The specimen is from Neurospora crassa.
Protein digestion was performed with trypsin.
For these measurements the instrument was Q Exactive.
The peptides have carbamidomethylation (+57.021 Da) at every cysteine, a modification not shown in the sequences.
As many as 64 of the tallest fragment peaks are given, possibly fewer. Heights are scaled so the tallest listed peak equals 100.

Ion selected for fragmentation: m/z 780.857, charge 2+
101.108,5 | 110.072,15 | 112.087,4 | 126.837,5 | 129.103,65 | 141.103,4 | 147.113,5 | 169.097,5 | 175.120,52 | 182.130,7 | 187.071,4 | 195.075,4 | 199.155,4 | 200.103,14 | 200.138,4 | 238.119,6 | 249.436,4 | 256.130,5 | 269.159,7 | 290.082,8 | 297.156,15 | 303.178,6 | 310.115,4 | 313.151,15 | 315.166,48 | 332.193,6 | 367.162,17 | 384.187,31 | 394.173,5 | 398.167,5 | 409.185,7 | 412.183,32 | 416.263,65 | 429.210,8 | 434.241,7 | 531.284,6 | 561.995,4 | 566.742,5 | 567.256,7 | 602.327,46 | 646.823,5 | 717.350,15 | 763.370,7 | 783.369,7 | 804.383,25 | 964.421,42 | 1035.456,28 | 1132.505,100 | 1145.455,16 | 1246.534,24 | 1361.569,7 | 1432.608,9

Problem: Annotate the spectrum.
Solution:
mz,ion
101.108,a1
112.087,imm. R-17
141.103,internal PA-28
169.097,internal PA
175.120,y1
182.130,b2-18
187.071,internal AD
200.138,b2
297.156,b3-18
303.178,y2
315.166,b3
398.167,internal ADNP
412.183,b4-17
416.263,y3
429.210,b4
531.284,y4
602.327,y5
717.350,y6
804.383,y7
964.421,y8
1035.456,y9
1132.505,y10
1145.455,b11
1246.534,y11
1361.569,y12
1432.608,y13

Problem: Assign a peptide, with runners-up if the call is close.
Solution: {"KADNPACSDADLQR": "firm"}

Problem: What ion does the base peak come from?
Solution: m/z 1132.505 corresponds to y10, i.e. the last 10 residues (PACSDADLQR), charge 1+.

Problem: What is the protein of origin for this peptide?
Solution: Eukaryotic translation initiation factor 3 subunit A (eif3a, Q7RWT1), residues 326 to 339.

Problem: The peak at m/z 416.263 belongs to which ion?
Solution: m/z 416.263 is labelled y3, which refers to the last 3 residues (LQR), charge 1+.